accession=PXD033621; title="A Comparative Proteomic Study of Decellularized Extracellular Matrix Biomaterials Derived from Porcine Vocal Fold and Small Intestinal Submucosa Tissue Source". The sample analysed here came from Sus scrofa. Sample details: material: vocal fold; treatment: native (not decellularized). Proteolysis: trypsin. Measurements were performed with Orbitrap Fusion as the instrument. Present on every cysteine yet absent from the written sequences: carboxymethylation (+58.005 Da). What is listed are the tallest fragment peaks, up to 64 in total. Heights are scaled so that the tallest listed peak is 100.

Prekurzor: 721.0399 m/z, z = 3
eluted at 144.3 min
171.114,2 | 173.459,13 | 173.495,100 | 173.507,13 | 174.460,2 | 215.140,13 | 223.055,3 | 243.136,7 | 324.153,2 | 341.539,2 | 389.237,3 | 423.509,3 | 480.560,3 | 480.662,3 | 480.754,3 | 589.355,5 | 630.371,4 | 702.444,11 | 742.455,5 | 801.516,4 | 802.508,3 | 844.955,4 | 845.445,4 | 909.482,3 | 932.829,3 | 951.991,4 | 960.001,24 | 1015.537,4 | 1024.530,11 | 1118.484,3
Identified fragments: 389.24: y3+, 589.36: y5+, 702.44: y6+, 801.52: y7+, 844.96: y14++, 909.48: y15++, 960.00: y16++, 1024.53: y17++, 243.14: b2+, 215.14: a2+
Plausible peptides:
1. IETELRDICNDVLSLLEK (prob. 90%)
Error: -0.2 ppm
Share of listed intensity explained: 32%